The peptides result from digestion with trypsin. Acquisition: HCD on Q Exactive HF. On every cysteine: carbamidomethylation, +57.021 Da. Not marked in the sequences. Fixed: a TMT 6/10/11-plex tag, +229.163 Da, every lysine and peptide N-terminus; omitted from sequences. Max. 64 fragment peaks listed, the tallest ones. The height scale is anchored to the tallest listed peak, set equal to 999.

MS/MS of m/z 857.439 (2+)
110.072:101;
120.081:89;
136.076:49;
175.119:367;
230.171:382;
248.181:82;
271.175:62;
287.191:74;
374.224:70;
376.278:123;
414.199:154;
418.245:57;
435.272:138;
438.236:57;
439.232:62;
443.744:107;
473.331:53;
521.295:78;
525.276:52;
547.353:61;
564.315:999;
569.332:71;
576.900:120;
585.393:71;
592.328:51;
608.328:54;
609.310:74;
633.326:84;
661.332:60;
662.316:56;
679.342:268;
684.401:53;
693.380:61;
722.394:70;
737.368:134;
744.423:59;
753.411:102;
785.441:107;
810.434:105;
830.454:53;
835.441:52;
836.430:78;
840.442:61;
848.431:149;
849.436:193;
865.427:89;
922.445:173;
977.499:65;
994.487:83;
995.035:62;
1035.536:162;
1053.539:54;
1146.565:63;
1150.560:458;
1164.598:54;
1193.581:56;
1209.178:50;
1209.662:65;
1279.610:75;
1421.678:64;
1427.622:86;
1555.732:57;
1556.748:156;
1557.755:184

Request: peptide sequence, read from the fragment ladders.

The 2+ precursor at m/z 857.439 corresponds to a neutral mass of 1712.863 Da.

y fragments, read from the C-terminus, starting with one water and one proton (19.018):
y1 175.119: +156.101 = R
y3 435.272: +260.153 = tentatively F + L/I, order unknown
y4 564.315: +129.043 = E
y5 679.342: +115.027 = a gap consistent with D
y? 977.499: +298.157 = a gap of unknown composition
y? 1193.581: +216.082 = tentatively D + T, or E + S, order unknown
What is left from the last y ion to MH+: 520.29 = tentatively Q + Y, after taking off the terminal +229.16, order unknown

b ions read from the N-terminal end; the starting point is a proton (1.007):
b1 287.191: +286.184 = G with the terminal +229.16
b2 374.224: +87.033 = S
b3 521.295: +147.071 = F
b4 608.328: +87.033 = S
b5 737.368: +129.040 = E
b6 865.427: +128.059 = Q
b7 922.445: +57.018 = G
b8 1035.536: +113.091 = L/I
b9 1150.560: +115.024 = a gap consistent with D
b10 1279.610: +129.050 = E
Difference between MH+ less water and the last b ion: 416.25 = a gap of unknown composition

The steps fix GSFSEQGL[115.024 Da]E[260.153 Da]R, where a mass stands for residues that they leave open. L is written for L/I.

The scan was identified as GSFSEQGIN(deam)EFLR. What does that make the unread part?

- N(deam): calculated 115.027, observed 115.024
- FL: calculated 260.152, observed 260.153
The whole peptide comes to 1712.857 Da, against 1712.863 measured.

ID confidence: firm
Peak assignments: 564.315: y4, 1150.560: b9, 230.171: whole tag, 175.119: y1, 679.342: y5, 922.445: b7, 1035.536: b8, 414.199: internal QGIN(deam), 848.431: precursor-18(2+), 435.272: y3, 737.368: b5, 120.081: Imm-F, 865.427: b6, 521.295: b3, 1279.610: b10, 287.191: b1, 374.224: b2, 977.499: y8, 271.175: y2-17, 661.332: y5-18, 418.245: y3-17, 1193.581: y10, 662.316: y5-17, 608.328: b4